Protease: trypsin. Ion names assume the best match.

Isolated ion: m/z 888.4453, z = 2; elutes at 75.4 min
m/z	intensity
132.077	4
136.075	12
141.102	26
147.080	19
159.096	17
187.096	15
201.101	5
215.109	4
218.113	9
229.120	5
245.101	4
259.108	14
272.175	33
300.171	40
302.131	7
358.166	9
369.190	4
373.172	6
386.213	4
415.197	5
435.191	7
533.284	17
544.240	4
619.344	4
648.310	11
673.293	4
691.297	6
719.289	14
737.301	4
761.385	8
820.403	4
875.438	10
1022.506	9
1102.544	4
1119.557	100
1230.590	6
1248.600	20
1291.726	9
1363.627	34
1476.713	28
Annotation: y2 272.175, y3 386.213, y4 533.284, y5 648.310, y7 875.438, y8 1022.506, y9 1119.557, y10 1248.600, y11 1363.627, y12 1476.713, b2 300.171, y3-NH3 369.190, y10-H2O 1230.590, int. LD 229.120, int. WLD 415.197, int. WLDE 544.240
Putative IDs:
1. LWLDEPFNLDFNPR | 0.99
Modifications: none; Monoisotopic mass: 1774.8679 Da; Mass error: +4.6 ppm; Explained intensity: 61%; Bond coverage: 10 of 13; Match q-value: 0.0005; Measured neutral mass: 1774.876 Da; Order not shown by the fragments: L1-W2, N8-L9, P13-R14